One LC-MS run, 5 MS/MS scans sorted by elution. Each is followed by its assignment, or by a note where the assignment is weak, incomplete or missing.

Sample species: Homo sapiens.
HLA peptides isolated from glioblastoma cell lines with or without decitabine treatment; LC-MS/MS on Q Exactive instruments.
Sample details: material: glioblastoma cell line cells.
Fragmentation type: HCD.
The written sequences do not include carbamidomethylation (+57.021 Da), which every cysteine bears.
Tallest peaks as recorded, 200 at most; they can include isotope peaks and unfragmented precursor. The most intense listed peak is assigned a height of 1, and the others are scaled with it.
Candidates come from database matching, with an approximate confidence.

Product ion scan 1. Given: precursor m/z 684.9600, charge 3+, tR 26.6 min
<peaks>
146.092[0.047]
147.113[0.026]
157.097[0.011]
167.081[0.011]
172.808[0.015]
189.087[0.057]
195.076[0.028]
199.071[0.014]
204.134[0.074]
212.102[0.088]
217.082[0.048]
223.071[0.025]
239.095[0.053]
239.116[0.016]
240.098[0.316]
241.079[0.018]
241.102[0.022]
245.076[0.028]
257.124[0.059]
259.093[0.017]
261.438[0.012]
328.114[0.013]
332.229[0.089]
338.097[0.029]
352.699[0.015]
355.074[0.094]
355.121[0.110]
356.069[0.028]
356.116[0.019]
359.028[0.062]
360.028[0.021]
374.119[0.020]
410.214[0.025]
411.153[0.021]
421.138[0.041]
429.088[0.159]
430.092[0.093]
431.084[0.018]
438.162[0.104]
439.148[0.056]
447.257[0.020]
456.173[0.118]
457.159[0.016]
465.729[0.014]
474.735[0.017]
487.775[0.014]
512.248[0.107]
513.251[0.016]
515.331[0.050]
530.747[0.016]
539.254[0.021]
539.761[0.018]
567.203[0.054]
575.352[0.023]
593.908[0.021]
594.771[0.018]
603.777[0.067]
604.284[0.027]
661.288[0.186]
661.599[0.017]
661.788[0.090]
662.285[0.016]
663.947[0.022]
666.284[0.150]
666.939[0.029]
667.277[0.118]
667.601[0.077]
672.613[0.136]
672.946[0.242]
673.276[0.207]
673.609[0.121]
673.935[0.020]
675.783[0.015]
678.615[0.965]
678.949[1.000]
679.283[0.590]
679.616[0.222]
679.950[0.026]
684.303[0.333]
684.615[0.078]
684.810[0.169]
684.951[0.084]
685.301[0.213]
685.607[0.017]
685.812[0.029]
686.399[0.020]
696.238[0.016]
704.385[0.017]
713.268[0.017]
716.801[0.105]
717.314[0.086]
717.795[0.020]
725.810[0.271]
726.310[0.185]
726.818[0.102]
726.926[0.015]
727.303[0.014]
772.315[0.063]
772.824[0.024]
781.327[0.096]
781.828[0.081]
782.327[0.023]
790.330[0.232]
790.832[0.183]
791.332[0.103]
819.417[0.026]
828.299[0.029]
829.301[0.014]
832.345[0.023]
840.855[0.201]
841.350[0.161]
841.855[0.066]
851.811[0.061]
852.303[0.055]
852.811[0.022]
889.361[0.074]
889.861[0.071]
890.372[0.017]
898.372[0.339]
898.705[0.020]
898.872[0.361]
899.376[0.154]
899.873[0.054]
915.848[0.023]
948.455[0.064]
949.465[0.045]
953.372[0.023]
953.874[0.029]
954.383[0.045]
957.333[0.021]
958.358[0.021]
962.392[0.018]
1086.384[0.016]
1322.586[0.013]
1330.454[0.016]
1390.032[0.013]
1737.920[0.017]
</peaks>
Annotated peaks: [(147.113, "y1"), (204.134, "y2"), (332.229, "y3"), (352.699, "y6(2+)"), (374.119, "int(EED)"), (410.214, "y7(2+)"), (447.257, "y4"), (465.729, "y8-H2O(2+)"), (474.735, "y8(2+)"), (530.747, "y9-NH3(2+)"), (539.254, "y9(2+)"), (539.761, "y9(2+) 13C"), (575.352, "y5"), (594.771, "y10-H2O(2+)"), (603.777, "y10(2+)"), (604.284, "y10(2+) 13C"), (661.288, "y11(2+)"), (661.788, "y11(2+) 13C"), (662.285, "y11(2+) 13C2"), (704.385, "y6"), (716.801, "y12-H2O(2+)"), (725.810, "y12(2+)"), (726.310, "y12(2+) 13C"), (726.818, "y12(2+) 13C2"), (781.327, "y13-H2O(2+)"), (781.828, "y13-H2O(2+) 13C"), (782.327, "y13-H2O(2+) 13C2"), (790.330, "y13(2+)"), (790.832, "y13(2+) 13C"), (791.332, "y13(2+) 13C2"), (819.417, "y7"), (832.345, "y14-NH3(2+)"), (840.855, "y14(2+)"), (841.350, "y14(2+) 13C"), (841.855, "y14(2+) 13C2"), (889.361, "y15-H2O(2+)"), (889.861, "y15-H2O(2+) 13C"), (898.372, "y15(2+)"), (898.872, "y15(2+) 13C"), (899.376, "y15(2+) 13C2"), (899.873, "y15(2+) 13C3"), (948.455, "y8"), (949.465, "y8 13C"), (954.383, "y16-NH3(2+)"), (958.358, "b8-H2O")]
Top hit: KQ[+0.9840]DTEEDEEEDEKDKGK
Assignment confidence: possible, 55%
Could also be: KQDTEEDEEEDEKDKGK isolated at M+1 - possible, 40%
Either deamidation, or the instrument picked a heavier isotope.

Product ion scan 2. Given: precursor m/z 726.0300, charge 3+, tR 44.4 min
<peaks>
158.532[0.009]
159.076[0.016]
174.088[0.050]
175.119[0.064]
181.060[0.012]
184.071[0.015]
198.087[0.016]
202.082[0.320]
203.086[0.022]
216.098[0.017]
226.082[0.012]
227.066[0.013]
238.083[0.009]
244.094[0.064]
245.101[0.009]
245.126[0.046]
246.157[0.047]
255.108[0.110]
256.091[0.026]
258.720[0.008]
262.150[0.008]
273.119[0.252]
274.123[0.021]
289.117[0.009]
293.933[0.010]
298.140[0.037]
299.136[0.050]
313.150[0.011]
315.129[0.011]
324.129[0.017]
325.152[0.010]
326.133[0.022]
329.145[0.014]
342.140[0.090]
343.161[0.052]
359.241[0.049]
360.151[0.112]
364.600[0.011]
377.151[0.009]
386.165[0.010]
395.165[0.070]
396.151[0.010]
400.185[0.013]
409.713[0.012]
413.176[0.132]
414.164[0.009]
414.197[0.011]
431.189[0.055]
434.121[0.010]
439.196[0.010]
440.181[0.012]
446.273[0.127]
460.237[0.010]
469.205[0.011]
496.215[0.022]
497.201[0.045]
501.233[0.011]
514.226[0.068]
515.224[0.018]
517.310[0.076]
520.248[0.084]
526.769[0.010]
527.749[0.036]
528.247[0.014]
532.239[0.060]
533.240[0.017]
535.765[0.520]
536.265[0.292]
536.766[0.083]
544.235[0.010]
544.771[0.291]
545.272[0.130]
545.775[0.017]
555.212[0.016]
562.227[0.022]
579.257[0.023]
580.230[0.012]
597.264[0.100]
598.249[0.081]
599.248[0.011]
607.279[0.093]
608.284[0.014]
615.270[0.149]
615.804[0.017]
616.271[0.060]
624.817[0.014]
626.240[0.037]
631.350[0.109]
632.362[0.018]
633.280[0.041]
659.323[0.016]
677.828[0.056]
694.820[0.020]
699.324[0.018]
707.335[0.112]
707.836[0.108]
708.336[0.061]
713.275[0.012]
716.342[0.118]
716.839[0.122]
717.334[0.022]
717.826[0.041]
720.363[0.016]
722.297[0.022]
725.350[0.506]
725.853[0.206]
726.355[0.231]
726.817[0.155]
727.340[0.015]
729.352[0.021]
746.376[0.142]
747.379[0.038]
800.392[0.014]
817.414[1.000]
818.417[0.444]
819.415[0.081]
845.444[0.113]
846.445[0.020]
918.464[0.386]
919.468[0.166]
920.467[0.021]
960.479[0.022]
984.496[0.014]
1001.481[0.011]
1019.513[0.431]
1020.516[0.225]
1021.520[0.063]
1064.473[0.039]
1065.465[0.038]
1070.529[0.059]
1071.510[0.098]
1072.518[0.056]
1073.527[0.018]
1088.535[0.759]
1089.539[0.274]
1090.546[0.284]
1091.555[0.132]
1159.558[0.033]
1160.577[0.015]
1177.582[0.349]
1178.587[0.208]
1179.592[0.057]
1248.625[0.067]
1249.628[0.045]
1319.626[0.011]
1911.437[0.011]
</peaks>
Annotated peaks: [(175.119, "y1"), (245.126, "y2-NH3"), (255.108, "int(NSA-H2O)"), (262.150, "y2"), (273.119, "int(NSA)"), (274.123, "int(NSA) 13C"), (289.117, "int(NSS)"), (360.151, "int(NSAS)"), (520.248, "y5"), (607.279, "y6"), (608.284, "y6 13C"), (615.804, "y13-H2O(2+)"), (624.817, "y13(2+)"), (659.323, "y14-H2O(2+)"), (716.342, "y15-H2O(2+)"), (716.839, "y15-NH3(2+)"), (717.334, "y15-NH3(2+) 13C"), (720.363, "y7"), (800.392, "y8-NH3"), (817.414, "y8"), (818.417, "y8 13C"), (819.415, "y8 13C2"), (918.464, "y9"), (919.468, "y9 13C"), (920.467, "y9 13C2"), (1001.481, "b20(2+)"), (1019.513, "y10"), (1020.516, "y10 13C"), (1021.520, "y10 13C2"), (1088.535, "parent(2+)"), (1090.546, "y11"), (1091.555, "y11 13C"), (1177.582, "y12"), (1178.587, "y12 13C"), (1179.592, "y12 13C2"), (1248.625, "y13"), (1249.628, "y13 13C")]
Top hit: [+42.0106]-TRPSSRNSASATTPLSGNSSR
Assignment confidence: confident, 99%
Could also be: none close
PTMs: acetylation on the N-terminus
Formula: C85H146N32O35
Intensity explained: 47%
Backbone bonds with an ion: 11 of 20

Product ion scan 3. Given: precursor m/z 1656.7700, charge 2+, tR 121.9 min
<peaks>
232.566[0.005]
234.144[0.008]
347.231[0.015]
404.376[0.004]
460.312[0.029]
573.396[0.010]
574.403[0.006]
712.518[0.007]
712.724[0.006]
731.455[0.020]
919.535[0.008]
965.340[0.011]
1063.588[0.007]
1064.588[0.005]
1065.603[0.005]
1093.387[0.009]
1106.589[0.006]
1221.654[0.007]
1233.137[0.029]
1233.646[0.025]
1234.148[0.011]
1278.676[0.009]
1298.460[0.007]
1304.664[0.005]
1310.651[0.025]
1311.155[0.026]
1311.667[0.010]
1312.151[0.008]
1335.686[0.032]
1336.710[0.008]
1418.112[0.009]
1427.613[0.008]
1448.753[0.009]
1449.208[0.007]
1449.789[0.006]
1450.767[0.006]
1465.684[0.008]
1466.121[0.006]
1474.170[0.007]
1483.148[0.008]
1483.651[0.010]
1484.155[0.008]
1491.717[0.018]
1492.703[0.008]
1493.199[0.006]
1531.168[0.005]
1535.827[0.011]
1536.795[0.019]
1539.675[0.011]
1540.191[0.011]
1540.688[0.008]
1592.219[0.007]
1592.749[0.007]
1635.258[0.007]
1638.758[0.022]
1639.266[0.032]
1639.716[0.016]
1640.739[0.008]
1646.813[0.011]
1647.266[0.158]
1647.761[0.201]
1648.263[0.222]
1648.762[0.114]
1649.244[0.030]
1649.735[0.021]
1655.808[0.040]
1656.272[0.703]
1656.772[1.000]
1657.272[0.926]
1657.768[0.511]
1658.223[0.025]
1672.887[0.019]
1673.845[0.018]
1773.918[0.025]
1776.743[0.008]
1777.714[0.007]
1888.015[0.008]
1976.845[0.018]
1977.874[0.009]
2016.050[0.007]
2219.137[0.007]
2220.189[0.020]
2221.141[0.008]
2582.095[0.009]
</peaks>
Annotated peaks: [(234.144, "y2"), (347.231, "y3"), (460.312, "y4"), (573.396, "y5"), (574.403, "y5 13C"), (731.455, "y7"), (919.535, "y9"), (965.340, "b8"), (1063.588, "y11"), (1064.588, "y11 13C"), (1093.387, "b9"), (1221.654, "y13"), (1278.676, "y14"), (1310.651, "y26(2+)"), (1311.155, "y26(2+) 13C"), (1311.667, "y26(2+) 13C2"), (1335.686, "y15"), (1418.112, "b28-NH3(2+)"), (1448.753, "y16"), (1474.170, "b29-H2O(2+)"), (1483.148, "b29(2+)"), (1483.651, "b29(2+) 13C"), (1484.155, "b29(2+) 13C2"), (1491.717, "y29(2+)"), (1531.168, "b30-NH3(2+)"), (1535.827, "y17"), (1539.675, "b30(2+)"), (1647.266, "parent-H2O(2+)"), (1647.761, "parent-H2O(2+) 13C"), (1648.263, "parent-H2O(2+) 13C2"), (1648.762, "parent-H2O(2+) 13C3"), (1656.272, "parent(2+)"), (1656.772, "parent(2+) 13C"), (1657.272, "parent(2+) 13C2"), (1657.768, "parent(2+) 13C3"), (1672.887, "y18"), (1773.918, "y19"), (1776.743, "b15"), (1976.845, "b17"), (2219.137, "y23")]
Top hit: EAESCDCLQGFQLTHSLGGGTGSGMGTLLLSK isolated at M+1
Assignment confidence: probable, 90%
Could also be: none close
PTMs: only the fixed ones
Formula: C137H223N39O50S3
Intensity explained: 89%
Backbone bonds with an ion: 18 of 31

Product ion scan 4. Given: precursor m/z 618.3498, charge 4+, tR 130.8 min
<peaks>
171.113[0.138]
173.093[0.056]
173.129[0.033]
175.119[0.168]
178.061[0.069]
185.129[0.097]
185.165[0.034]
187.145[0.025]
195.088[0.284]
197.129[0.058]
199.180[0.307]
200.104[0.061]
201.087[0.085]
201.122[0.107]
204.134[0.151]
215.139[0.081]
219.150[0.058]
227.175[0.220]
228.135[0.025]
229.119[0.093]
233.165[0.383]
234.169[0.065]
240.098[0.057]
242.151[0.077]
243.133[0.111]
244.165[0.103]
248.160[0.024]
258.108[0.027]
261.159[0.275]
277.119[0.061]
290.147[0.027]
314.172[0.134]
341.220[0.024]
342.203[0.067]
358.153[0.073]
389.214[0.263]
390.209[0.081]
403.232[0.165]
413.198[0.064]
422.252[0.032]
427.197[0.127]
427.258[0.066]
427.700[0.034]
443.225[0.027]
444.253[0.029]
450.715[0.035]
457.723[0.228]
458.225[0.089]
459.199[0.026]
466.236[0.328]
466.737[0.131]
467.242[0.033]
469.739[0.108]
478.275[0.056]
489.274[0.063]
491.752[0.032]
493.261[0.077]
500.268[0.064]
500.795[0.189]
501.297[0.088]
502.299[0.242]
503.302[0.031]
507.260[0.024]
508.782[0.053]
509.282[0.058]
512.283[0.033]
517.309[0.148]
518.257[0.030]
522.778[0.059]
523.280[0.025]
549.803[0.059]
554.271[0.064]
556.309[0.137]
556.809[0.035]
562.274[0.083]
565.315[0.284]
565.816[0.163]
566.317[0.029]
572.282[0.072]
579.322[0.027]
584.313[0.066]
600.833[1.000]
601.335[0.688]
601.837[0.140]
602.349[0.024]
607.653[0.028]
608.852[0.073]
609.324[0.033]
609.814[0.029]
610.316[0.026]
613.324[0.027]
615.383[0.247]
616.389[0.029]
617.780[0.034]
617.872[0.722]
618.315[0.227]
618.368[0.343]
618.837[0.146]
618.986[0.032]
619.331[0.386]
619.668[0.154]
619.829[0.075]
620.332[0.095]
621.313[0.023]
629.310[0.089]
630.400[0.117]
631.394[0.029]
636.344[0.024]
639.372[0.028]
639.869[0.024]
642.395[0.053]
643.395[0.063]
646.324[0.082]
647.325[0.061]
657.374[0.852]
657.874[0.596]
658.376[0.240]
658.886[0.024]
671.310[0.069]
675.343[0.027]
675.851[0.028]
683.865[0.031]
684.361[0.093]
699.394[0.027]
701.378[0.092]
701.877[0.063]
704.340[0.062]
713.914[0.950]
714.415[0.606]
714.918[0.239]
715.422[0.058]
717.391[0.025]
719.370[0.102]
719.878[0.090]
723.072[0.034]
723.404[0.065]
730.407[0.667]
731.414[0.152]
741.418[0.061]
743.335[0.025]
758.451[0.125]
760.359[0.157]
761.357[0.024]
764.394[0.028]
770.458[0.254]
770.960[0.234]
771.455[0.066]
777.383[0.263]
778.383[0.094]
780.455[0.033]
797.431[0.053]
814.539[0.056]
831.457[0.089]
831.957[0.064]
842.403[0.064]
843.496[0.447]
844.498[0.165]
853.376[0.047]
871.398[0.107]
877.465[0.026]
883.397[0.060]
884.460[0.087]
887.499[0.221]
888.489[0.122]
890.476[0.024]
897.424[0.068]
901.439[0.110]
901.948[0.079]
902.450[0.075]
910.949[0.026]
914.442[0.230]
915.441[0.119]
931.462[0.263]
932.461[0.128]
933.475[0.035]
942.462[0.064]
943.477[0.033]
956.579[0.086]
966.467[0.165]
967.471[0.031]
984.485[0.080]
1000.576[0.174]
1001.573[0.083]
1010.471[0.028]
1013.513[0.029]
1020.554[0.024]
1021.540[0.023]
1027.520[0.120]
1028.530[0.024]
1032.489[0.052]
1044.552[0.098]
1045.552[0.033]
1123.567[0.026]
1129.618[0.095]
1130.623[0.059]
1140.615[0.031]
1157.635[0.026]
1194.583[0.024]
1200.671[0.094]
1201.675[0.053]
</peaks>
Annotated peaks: [(173.093, "int(AE-CO)"), (185.129, "int(LA)"), (199.180, "int(IL-CO)"), (201.087, "int(AE)"), (204.134, "y2"), (215.139, "int(LE-CO)"), (227.175, "int(IL)"), (233.165, "a2"), (234.169, "a2 13C"), (240.098, "int(EQ-H2O)"), (242.151, "int(QL)"), (243.133, "int(LE)"), (258.108, "int(EQ)"), (261.159, "b2"), (314.172, "int(LAE)"), (389.214, "y4"), (390.209, "b3"), (427.258, "int(LLAE)"), (444.253, "y8(2+)"), (457.723, "b7-NH3(2+)"), (458.225, "b7-NH3(2+) 13C"), (466.236, "b7(2+)"), (466.737, "b7(2+) 13C"), (467.242, "b7(2+) 13C2"), (500.795, "y9(2+)"), (501.297, "y9(2+) 13C"), (517.309, "y5"), (518.257, "b4"), (522.778, "b8(2+)"), (523.280, "b8(2+) 13C"), (556.309, "y10-H2O(2+)"), (556.809, "y10-H2O(2+) 13C"), (565.315, "y10(2+)"), (565.816, "y10(2+) 13C"), (566.317, "y10(2+) 13C2"), (579.322, "b9(2+)"), (600.833, "y11(2+)"), (601.335, "y11(2+) 13C"), (601.837, "y11(2+) 13C2"), (630.400, "y6"), (646.324, "b5"), (647.325, "b5 13C"), (657.374, "y12(2+)"), (657.874, "y12(2+) 13C"), (658.376, "y12(2+) 13C2"), (713.914, "y13(2+)"), (714.415, "y13(2+) 13C"), (714.918, "y13(2+) 13C2"), (715.422, "y13(2+) 13C3"), (741.418, "y7-NH3"), (743.335, "b6-NH3"), (758.451, "y7"), (760.359, "b6"), (761.357, "b6 13C"), (770.458, "y14(2+)"), (770.960, "y14(2+) 13C"), (887.499, "y8"), (914.442, "b7-NH3"), (915.441, "b7-NH3 13C"), (931.462, "b7"), (932.461, "b7 13C"), (1000.576, "y9"), (1001.573, "y9 13C"), (1027.520, "b8-NH3"), (1028.530, "b8-NH3 13C"), (1044.552, "b8"), (1045.552, "b8 13C"), (1129.618, "y10"), (1130.623, "y10 13C"), (1140.615, "b9-NH3"), (1157.635, "b9"), (1200.671, "y11"), (1201.675, "y11 13C")]
Top hit: FLEQQNK[+43.0058]ILLAELEQLKGQGK
Assignment confidence: probable, 85%
Could also be: [+43.0058]-FLEQQNKILLAELEQLKGQGK - unlikely, 15%
These differ only in where the modification sits.
PTMs: carbamylation on K7
Formula: C110H184N30O34
Intensity explained: 54%
Backbone bonds with an ion: 17 of 20

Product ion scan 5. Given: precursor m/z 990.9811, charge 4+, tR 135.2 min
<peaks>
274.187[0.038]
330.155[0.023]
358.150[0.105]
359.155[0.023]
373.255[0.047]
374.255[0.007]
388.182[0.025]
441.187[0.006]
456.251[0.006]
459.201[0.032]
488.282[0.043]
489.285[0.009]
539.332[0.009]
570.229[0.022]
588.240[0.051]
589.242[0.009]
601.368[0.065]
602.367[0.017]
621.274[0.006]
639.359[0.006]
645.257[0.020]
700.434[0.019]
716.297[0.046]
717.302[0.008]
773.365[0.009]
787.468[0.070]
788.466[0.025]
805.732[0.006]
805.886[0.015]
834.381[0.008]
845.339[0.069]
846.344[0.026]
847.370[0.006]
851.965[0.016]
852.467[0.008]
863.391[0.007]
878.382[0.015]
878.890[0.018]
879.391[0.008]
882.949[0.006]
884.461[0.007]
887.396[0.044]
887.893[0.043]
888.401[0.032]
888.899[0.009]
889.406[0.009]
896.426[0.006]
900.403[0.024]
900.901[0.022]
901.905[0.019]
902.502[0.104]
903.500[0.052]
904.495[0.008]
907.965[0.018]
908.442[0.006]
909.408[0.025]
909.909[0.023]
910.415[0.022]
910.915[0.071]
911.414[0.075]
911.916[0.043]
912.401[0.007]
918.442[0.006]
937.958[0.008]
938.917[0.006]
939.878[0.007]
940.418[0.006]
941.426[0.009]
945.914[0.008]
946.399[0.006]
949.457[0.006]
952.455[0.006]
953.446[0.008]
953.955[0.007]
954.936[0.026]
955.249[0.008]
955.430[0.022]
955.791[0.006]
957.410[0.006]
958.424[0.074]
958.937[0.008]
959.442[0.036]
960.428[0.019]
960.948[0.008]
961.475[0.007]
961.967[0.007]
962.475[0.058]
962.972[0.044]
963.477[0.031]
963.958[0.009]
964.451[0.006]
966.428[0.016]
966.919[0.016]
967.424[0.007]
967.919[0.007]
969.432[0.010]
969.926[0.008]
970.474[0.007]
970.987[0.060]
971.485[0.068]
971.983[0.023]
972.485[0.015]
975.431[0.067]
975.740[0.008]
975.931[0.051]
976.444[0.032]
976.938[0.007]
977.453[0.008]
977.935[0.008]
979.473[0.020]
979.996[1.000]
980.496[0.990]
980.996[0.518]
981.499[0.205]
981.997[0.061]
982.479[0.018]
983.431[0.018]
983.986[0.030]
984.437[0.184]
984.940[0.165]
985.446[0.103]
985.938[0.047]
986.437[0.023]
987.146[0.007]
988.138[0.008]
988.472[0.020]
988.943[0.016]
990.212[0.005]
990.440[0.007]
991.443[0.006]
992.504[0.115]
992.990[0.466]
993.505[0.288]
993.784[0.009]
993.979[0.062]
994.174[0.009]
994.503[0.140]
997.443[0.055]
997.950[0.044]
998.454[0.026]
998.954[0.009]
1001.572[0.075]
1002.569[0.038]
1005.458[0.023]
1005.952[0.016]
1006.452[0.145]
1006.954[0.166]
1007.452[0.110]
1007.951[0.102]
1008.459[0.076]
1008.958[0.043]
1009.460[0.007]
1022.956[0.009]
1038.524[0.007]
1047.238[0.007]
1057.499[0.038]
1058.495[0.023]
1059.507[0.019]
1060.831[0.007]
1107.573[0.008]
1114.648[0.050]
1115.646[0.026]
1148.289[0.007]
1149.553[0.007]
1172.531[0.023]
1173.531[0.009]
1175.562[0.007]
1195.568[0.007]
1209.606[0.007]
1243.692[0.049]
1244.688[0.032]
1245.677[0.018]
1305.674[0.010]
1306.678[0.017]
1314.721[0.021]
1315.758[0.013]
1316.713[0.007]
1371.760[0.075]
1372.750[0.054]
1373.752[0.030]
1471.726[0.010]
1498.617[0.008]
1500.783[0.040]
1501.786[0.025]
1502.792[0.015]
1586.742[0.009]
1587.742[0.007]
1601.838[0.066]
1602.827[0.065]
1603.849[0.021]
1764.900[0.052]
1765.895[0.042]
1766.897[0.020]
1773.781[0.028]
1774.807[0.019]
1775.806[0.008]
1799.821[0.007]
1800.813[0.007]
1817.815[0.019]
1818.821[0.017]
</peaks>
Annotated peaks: [(274.187, "y2"), (358.150, "int(GHY)"), (359.155, "int(TEGA)"), (373.255, "y3"), (374.255, "y3 13C"), (459.201, "int(GHYT)"), (488.282, "y4"), (489.285, "y4 13C"), (601.368, "y5"), (602.367, "y5 13C"), (700.434, "y6"), (787.468, "y7"), (788.466, "y7 13C"), (882.949, "y16(2+)"), (902.502, "y8"), (903.500, "y8 13C"), (970.987, "y18-H2O(2+)"), (971.485, "y18-H2O(2+) 13C"), (971.983, "y18-H2O(2+) 13C2"), (972.485, "y18-H2O(2+) 13C3"), (979.996, "y18(2+)"), (980.496, "y18(2+) 13C"), (980.996, "y18(2+) 13C2"), (981.499, "y18(2+) 13C3"), (1001.572, "y9"), (1002.569, "y9 13C"), (1114.648, "y10"), (1115.646, "y10 13C"), (1243.692, "y11"), (1244.688, "y11 13C"), (1314.721, "y12"), (1371.760, "y13"), (1500.783, "y14"), (1501.786, "y14 13C"), (1502.792, "y14 13C2"), (1601.838, "y15"), (1764.900, "y16"), (1765.895, "y16 13C"), (1766.897, "y16 13C2")]
Top hit: [+42.0106]-RPDNFIFGQSGAGNNWAKGHYTEGAELVDSVLDVVR
Assignment confidence: probable, 90%
Could also be: none close
PTMs: acetylation on the N-terminus
Formula: C175H262N50O56
Intensity explained: 46%
Backbone bonds with an ion: 16 of 35